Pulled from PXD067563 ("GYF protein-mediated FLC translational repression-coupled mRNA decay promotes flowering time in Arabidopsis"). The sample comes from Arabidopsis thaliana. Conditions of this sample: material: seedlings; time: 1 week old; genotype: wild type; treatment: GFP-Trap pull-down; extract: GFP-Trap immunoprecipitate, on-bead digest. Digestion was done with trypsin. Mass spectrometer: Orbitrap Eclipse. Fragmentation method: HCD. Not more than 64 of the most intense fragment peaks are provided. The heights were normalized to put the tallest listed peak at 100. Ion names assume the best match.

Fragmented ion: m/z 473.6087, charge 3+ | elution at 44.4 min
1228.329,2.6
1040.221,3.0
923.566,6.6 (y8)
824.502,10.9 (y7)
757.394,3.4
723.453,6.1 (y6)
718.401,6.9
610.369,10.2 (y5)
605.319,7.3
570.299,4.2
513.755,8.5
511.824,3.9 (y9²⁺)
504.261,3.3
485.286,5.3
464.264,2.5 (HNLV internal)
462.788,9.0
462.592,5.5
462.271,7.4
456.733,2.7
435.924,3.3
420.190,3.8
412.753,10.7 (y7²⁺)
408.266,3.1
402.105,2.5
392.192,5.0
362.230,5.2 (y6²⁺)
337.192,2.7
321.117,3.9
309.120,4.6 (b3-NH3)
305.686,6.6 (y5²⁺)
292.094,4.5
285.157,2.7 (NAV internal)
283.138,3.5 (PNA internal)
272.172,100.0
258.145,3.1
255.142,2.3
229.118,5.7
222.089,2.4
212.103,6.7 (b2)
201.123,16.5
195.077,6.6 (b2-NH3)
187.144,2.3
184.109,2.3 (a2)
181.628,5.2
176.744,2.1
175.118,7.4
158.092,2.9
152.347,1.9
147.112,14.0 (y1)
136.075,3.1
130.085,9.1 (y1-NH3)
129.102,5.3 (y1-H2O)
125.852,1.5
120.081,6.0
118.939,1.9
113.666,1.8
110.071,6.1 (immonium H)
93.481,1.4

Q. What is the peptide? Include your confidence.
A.
#1 NPNAVVTLHNLVK | 99%

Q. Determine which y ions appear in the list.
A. y1, y5, y6, y7, y8 and y9.

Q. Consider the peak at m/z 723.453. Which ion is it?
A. The ion y6 gives the peak at m/z 723.453; it corresponds to the last 6 residues (LHNLVK), charge 1+.